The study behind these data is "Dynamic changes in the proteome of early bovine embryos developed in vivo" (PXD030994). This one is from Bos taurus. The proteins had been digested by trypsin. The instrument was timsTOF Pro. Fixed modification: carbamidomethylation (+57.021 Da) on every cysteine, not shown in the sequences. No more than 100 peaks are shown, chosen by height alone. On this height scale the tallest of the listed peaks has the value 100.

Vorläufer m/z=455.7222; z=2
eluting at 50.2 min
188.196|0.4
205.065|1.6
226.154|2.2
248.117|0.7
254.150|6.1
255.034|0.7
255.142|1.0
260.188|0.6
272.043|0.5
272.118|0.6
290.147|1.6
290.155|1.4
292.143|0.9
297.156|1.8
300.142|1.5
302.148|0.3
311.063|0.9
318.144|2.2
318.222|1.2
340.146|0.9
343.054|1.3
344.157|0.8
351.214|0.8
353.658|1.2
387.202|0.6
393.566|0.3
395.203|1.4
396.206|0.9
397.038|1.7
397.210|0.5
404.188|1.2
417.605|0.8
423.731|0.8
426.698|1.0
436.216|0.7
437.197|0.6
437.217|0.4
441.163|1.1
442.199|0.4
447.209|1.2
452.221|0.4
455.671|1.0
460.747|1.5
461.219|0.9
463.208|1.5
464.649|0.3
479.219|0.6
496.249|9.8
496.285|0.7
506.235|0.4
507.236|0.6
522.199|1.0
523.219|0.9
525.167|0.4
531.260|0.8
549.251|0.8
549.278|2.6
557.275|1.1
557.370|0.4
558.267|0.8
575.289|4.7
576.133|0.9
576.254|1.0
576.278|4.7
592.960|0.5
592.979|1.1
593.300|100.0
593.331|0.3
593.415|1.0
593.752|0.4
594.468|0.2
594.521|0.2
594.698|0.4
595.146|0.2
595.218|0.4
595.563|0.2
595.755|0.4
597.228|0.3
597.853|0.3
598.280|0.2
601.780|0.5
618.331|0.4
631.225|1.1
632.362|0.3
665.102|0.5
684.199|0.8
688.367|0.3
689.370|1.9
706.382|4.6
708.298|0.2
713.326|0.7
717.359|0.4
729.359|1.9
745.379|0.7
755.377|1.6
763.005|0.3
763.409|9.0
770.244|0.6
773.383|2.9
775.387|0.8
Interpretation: M[Oxidation]GLPTYGR
Match confidence: 0.99
Lower-ranked matches: nothing close
Modified residues: oxidation on M1 | Chemical formula: C39H63N11O12S | Mass error: -8.8 ppm | Bond coverage: 5 of 7 | Peptide ends: one end was not made by the enzyme | Order taken from the database: Y6-R8
Labelled peaks:
b2: 205.065
b3-CH4SO: 254.150
a3: 290.155
y5++: 297.156
b3-H2O: 300.142
b3: 318.144
y3: 395.203
parent-NH3++: 447.209
y4-NH3: 479.219
y4: 496.249
y5-H2O: 575.289
y5-NH3: 576.278
y5: 593.300
y6-H2O: 688.367
y6-NH3: 689.370
y6: 706.382
y7: 763.409